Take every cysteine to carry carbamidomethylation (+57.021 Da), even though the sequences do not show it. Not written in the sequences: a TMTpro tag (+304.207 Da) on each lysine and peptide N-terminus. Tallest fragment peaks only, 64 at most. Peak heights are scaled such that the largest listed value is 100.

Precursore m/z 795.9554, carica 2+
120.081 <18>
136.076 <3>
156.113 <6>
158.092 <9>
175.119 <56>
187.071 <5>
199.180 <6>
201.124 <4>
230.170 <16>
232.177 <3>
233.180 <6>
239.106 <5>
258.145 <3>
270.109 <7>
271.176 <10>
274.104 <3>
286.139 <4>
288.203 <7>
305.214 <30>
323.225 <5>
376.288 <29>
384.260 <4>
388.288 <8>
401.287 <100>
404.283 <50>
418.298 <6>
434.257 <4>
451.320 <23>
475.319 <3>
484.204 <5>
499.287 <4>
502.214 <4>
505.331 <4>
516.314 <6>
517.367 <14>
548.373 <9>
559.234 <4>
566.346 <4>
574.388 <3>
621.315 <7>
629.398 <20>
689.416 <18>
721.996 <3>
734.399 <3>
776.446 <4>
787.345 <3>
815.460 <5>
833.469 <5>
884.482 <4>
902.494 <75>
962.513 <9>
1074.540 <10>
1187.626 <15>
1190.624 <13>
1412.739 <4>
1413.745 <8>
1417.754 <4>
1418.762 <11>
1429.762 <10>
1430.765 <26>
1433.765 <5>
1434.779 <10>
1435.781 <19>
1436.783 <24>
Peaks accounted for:
  401.287 y3
  902.494 y8
  175.119 y1
  404.283 b1
  305.214 intact tag
  376.288 a1
  629.398 y5
  689.416 b4
  1187.626 y11
  517.367 b2
  1190.624 b9
  1074.540 y10
  271.176 y2-NH3
  962.513 b7
  158.092 y1-NH3
  288.203 y2
  516.314 y4
  833.469 b6
  815.460 y7
  187.071 internal-GE
  286.139 internal-LGD
  884.482 y8-H2O
  384.260 y3-NH3
  499.287 y4-NH3
  776.446 b5
  274.104 internal-SGE
  574.388 b3
Call: VLGDSGELDILR
Match probability: 99%
Modifications: only the fixed ones
Share of listed intensity explained: 64%
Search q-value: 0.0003
Observed mass: 1589.896 Da
Order taken from the database: none

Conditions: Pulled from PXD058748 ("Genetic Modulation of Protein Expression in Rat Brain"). Species sampled: Rattus norvegicus. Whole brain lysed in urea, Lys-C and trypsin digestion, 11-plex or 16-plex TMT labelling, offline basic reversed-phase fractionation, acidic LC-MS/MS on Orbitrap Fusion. Recorded for this sample: material: whole brain. Digestion: trypsin. For these measurements the instrument was Orbitrap Fusion and fragmentation was done by HCD.